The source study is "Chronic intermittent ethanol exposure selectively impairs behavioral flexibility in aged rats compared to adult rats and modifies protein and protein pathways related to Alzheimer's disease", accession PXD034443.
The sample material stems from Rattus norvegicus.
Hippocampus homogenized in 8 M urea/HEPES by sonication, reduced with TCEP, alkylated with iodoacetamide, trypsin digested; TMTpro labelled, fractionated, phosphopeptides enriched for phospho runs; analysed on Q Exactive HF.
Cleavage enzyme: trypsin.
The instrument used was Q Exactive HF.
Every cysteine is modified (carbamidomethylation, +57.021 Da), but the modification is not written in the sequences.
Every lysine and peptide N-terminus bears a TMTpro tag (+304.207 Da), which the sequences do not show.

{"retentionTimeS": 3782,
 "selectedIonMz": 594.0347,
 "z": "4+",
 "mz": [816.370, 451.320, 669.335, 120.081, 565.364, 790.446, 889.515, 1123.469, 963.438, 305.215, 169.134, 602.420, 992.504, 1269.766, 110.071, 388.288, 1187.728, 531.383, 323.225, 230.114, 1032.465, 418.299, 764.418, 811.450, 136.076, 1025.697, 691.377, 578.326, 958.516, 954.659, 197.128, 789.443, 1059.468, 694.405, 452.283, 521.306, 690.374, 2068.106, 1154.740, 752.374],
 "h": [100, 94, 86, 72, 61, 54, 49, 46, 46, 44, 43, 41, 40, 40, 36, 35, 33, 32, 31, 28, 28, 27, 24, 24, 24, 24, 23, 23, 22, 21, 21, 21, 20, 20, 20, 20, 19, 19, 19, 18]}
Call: FCGM[Oxidation]FCPVEGSSENK, 99%
Modified residues: oxidation on M4
Formula: C89[13C]14H159N21[15N]4O32S3
Calculated monoisotopic mass: 2372.1096 Da
Intensity explained: 45%
Backbone bonds with an ion: 8 of 14
Precursor neutral mass: 2372.110 Da
Stretches of unproven order: C2-G3, P7-S12
Peak identities: 451.320 -> y1, 565.364 -> y2, 694.405 -> y3, 452.283 -> b1, 669.335 -> b3, 816.370 -> b4, 963.438 -> b5, 1123.469 -> b6, 764.418 -> y4-17, 752.374 -> b4-64, 1059.468 -> b6-64, 120.081 -> immonium F, 305.215 -> tag ion